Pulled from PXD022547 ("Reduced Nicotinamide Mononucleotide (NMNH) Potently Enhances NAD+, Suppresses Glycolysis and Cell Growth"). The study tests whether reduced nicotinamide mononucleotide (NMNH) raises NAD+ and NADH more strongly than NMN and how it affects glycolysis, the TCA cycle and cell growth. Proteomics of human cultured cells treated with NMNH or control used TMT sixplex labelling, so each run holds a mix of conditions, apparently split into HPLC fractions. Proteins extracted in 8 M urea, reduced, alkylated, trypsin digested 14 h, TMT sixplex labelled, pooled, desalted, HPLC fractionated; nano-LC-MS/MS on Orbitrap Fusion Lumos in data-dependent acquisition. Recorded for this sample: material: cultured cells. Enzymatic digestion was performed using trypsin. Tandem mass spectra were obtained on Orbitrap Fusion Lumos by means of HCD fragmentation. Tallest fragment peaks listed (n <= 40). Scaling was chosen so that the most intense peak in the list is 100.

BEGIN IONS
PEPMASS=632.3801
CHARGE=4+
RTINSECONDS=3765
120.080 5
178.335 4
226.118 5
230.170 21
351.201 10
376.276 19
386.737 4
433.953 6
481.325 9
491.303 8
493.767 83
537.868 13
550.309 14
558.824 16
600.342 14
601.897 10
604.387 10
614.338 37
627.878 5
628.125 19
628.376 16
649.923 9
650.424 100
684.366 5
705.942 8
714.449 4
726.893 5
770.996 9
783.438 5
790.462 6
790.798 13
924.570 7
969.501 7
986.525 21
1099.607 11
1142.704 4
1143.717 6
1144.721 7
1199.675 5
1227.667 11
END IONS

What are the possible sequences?
[+229.1629]-RWEVADLQPQLK[+229.1629]IDK[+229.1629] - 99%

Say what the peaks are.
internal QP (226.118), tag ion (230.170), b3^2 (351.201), y1 (376.276), y7^3 (433.953), y4^2 (481.325), y2 (491.303), b6^2 (493.767), y5^2 (537.868), b7^2 (550.309), y6^2 (601.897), y3 (604.387), b8^2 (614.338), precursor-18^4 (627.878), precursor-17^4 (628.125), precursor-17^4 M+1 (628.376), y7^2 (650.424), b3-17 (684.366), y8-17^2 (705.942), y8^2 (714.449), b10^2 (726.893), y9^2 (770.996), b11^2 (783.438), internal PQLK[+229.1629]ID (924.570), b6-17 (969.501), b6 (986.525), b7 (1099.607), a8 (1199.675), b8 (1227.667)

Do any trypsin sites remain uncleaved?
Cleavage was missed after R1 and K12, for a total of 2.

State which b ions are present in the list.
b3, b6, b7, b8, b10 and b11.

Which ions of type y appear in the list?
y1, y2, y3, y4, y5, y6, y7, y8 and y9.

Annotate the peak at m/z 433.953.
m/z: 433.953 | Ion: y7^3 | Description: the last 7 residues (PQLKIDK), charge 3+